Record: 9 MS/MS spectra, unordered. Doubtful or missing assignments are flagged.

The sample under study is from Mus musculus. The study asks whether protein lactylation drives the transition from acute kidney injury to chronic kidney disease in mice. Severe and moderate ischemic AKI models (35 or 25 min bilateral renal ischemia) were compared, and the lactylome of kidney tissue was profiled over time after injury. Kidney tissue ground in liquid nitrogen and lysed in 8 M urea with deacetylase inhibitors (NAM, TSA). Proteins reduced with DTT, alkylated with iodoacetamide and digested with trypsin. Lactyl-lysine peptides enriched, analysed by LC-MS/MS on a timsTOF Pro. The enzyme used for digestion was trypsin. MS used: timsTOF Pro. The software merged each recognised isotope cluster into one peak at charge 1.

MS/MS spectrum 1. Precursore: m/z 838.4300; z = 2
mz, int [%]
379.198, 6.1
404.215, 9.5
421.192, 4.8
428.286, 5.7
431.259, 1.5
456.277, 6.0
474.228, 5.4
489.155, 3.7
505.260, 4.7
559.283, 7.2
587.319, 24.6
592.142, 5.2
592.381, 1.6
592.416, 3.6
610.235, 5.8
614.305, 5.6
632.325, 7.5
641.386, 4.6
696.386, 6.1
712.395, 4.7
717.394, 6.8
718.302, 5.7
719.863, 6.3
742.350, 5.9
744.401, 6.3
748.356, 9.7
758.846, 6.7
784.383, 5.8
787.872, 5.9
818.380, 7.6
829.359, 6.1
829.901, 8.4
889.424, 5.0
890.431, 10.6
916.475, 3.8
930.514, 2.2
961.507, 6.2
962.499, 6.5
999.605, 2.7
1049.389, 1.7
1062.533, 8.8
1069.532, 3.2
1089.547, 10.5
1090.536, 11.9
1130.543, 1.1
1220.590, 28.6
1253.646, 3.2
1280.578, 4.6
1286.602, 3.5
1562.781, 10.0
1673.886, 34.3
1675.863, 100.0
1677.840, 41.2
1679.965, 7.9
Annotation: [(404.215, "y4"), (632.325, "y6"), (818.380, "y8"), (889.424, "y9"), (1089.547, "y10"), (1220.590, "y11"), (1562.781, "y15"), (456.277, "b5"), (587.319, "b6"), (614.305, "y6-H2O"), (428.286, "a5"), (1675.863, "prec")]
Best match: IASAIMK(lac)AADEVAEGK
Confidence: 40%

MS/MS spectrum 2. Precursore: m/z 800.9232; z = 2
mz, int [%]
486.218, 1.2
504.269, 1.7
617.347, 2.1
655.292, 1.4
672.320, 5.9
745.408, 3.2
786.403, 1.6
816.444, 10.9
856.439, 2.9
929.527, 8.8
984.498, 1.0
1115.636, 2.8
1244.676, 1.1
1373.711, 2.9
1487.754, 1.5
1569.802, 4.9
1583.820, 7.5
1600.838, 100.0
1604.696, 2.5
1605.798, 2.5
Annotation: [(504.269, "y4"), (617.347, "y5"), (745.408, "y6"), (816.444, "y7"), (929.527, "y8"), (1115.636, "y9"), (1244.676, "y10"), (1373.711, "y11"), (1487.754, "y12"), (486.218, "b4"), (672.320, "b5"), (856.439, "b7"), (984.498, "b8"), (655.292, "b5-NH3"), (1600.838, "prec")]
Best match: LNEEK(cm)IAQLEEVK
Confidence: 75%

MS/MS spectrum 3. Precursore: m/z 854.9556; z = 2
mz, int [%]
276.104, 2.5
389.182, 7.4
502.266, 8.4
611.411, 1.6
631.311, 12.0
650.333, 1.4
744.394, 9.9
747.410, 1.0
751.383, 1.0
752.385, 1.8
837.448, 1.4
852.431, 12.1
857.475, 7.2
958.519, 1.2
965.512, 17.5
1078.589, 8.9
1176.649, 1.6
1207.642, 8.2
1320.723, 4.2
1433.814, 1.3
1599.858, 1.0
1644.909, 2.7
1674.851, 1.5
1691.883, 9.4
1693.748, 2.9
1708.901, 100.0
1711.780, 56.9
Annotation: [(650.333, "y5"), (751.383, "y6"), (852.431, "y7"), (965.512, "y8"), (1078.589, "y9"), (1207.642, "y10"), (1320.723, "y11"), (1433.814, "y12"), (276.104, "b2"), (389.182, "b3"), (502.266, "b4"), (631.311, "b5"), (744.394, "b6"), (857.475, "b7"), (958.519, "b8"), (1708.901, "prec")]
Best match: M(ox)QLLEIITTDK(lac)TSK
Confidence: 75%

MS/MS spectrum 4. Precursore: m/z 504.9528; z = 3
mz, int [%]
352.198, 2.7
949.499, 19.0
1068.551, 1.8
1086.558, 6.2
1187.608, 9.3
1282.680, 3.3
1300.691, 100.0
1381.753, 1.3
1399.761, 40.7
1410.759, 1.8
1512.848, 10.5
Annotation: [(949.499, "y7"), (1086.558, "y8"), (1187.608, "y9"), (1300.691, "y10"), (1399.761, "y11"), (1068.551, "y8-H2O"), (1282.680, "y10-H2O"), (1381.753, "y11-H2O"), (1512.848, "prec"), (352.198, "internal LTH")]
Best match: LVLTHPEK(hib)FQSK
Confidence: 40%

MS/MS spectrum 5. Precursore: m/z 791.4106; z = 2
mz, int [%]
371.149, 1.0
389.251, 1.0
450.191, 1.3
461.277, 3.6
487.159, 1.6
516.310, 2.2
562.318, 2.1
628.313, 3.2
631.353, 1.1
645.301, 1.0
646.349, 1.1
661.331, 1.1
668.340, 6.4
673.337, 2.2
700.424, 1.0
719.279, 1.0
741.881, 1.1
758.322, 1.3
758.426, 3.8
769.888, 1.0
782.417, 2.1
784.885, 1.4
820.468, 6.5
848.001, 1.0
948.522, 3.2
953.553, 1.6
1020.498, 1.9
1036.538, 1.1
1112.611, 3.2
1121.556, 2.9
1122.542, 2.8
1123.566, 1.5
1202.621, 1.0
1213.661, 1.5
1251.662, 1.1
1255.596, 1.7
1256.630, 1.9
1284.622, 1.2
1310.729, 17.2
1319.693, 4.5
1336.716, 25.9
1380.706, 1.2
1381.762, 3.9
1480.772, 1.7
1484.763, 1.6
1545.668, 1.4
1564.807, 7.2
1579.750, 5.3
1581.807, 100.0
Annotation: [(516.310, "y4"), (758.426, "y6"), (1020.498, "y8"), (1121.556, "y9"), (668.340, "y10++"), (741.881, "y11++"), (461.277, "b3"), (562.318, "b4"), (782.417, "prec-H2O++"), (1581.807, "prec")]
Best match: VFK(hib)TDM(ox)ELEVLR
Confidence: 40%

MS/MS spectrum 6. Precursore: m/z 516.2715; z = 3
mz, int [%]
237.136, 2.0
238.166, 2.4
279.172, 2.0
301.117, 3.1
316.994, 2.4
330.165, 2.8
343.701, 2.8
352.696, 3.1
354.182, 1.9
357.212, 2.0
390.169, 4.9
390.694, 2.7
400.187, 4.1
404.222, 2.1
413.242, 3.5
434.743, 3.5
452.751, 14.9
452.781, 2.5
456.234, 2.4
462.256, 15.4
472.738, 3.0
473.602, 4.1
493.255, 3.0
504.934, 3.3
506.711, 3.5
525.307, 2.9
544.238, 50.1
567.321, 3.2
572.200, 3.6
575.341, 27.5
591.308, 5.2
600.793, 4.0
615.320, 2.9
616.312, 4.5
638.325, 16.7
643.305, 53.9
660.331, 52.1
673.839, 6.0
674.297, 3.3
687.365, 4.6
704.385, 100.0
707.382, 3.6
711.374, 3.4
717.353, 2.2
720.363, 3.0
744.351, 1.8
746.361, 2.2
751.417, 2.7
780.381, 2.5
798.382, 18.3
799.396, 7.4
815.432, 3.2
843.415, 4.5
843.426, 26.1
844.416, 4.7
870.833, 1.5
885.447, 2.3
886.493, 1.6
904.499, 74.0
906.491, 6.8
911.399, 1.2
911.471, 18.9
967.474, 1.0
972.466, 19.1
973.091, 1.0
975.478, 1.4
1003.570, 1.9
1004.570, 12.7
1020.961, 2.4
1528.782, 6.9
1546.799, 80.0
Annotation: [(462.256, "y4"), (575.341, "y5"), (704.385, "y6"), (352.696, "y6++"), (904.499, "y7"), (452.751, "y7++"), (1003.570, "y8"), (544.238, "b6"), (643.305, "b7"), (843.426, "b8"), (972.466, "b9"), (600.793, "b11++"), (279.172, "y5-H2O++"), (687.365, "y6-NH3"), (886.493, "y7-H2O"), (615.320, "y11-NH3++"), (707.382, "y13-H2O++"), (815.432, "a8"), (1546.799, "prec"), (301.117, "internal GDAG"), (330.165, "internal K(lac)E"), (357.212, "internal GVK(lac)")]
Best match: DKGDAGVK(lac)ELDSLK
Confidence: 40%

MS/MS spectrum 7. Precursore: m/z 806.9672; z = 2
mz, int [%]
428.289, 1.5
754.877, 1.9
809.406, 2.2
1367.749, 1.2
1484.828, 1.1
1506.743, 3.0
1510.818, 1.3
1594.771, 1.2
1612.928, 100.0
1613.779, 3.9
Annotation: [(1484.828, "y12"), (428.289, "b3"), (1367.749, "b11"), (1612.928, "prec")]
Best match: KK(lac)VEAQLQELQVK
Confidence: 20%
Next best: K(lac)KVEAQLQELQVK 15%
The fragments leave the site open.

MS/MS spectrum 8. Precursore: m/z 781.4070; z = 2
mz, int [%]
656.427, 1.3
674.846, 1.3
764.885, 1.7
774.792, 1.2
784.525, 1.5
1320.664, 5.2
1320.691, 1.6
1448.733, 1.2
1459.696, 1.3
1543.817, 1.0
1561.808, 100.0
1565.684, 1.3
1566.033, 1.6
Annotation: [(656.427, "y5"), (784.525, "y6"), (1320.664, "y10"), (1448.733, "y11"), (1561.808, "prec")]
Best match: LQTC(cam)C(cam)DKPLLK(cm)K
Confidence: 30%

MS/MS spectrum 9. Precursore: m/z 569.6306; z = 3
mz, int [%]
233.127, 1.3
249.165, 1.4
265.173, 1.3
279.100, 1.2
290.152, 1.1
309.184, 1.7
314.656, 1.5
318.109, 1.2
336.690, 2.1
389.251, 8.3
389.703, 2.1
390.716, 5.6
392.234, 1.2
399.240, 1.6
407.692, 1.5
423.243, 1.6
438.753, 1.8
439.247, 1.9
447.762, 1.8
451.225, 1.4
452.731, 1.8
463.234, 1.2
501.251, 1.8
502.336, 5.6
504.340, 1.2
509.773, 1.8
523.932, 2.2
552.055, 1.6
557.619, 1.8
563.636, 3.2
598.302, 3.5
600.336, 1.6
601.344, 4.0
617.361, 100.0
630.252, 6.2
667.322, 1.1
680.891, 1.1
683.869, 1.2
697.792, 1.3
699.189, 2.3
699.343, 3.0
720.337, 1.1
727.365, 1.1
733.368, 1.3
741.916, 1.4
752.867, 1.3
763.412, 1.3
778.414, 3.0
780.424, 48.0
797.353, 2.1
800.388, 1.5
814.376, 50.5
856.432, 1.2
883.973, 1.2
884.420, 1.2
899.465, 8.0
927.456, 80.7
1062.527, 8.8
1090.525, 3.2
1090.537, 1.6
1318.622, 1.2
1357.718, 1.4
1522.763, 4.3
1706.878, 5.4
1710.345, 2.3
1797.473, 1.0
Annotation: [(389.251, "y2"), (502.336, "y3"), (617.361, "y4"), (309.184, "y4++"), (780.424, "y5"), (390.716, "y5++"), (1522.763, "y11"), (451.225, "b4"), (598.302, "b5"), (699.343, "b6"), (814.376, "b7"), (407.692, "b7++"), (927.456, "b8"), (1090.525, "b9"), (1318.622, "b11"), (600.336, "y4-NH3"), (763.412, "y5-NH3"), (438.753, "y6-NH3++"), (752.867, "y11-H2O++"), (899.465, "a8"), (1062.527, "a9"), (563.636, "prec-H2O+++"), (1706.878, "prec"), (279.100, "internal YD")]
Best match: ALEHFTDLYDIK(hib)R
Confidence: 90%
Error: +1.4 ppm
Intensity explained: 83%
Backbone bonds with an ion: 9 of 12